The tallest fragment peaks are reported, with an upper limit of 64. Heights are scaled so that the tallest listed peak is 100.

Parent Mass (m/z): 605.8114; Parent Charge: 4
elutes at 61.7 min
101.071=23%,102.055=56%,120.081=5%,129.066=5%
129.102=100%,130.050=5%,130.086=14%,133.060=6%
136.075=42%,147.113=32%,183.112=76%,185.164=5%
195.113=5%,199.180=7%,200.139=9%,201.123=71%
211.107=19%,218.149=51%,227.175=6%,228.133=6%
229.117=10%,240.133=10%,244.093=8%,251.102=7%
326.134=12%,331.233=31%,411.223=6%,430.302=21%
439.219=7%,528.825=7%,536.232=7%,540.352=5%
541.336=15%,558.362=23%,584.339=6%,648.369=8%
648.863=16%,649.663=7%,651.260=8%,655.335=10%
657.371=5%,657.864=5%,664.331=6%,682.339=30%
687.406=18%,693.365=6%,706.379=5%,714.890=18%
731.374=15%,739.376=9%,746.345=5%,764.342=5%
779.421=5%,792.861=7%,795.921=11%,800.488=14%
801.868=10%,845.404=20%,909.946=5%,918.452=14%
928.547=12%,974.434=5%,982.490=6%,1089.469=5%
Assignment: EVDLKDYEDQQ[+0.9840]KQLEQVIAK
Probability: 0.50
Lower-ranked matches: EVDLKDYEDQ[+0.9840]QKQLEQVIAK 0.45
Localization is not certain.
From protein: Fibrinogen alpha chain (FGA, P02671); Protein's organism: Homo sapiens; Observed mass: 2419.216 Da
Peak labels for the leading candidate:
129.102	y(1)-H2O
201.123	a(2)
102.055	a(1)
218.149	y(2)
136.075	imm. Y
147.113	y(1)
331.233	y(3)
682.339	b(6)-H2O
101.071	imm. Q
558.362	y(5)
430.302	y(4)
845.404	b(7)-H2O
211.107	b(2)-H2O
687.406	y(6)
714.890	y(12)^2+
648.863	y(11)-NH3^2+
731.374	y(18)^3+
541.336	y(5)-NH3
800.488	y(7)
130.086	y(1)-NH3
918.452	y(15)^2+
326.134	b(3)-H2O
928.547	y(8)
801.868	b(13)-H2O^2+
229.117	b(2)
655.335	y(16)^3+
200.139	y(2)-H2O
648.369	y(11)-H2O^2+
244.093	DQ internal
536.232	KDYE internal
439.219	b(4)-H2O
528.825	y(9)^2+
982.490	y(16)^2+
228.133	QV internal
584.339	y(10)-H2O^2+
1089.469	b(9)-H2O
974.434	b(8)-H2O
657.371	y(11)^2+
909.946	y(15)-NH3^2+
706.379	y(12)-NH3^2+

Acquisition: Sample from Homo sapiens. Sample details: material: ejaculated spermatozoa. The digestion used trypsin. The experiment used HCD for fragmentation.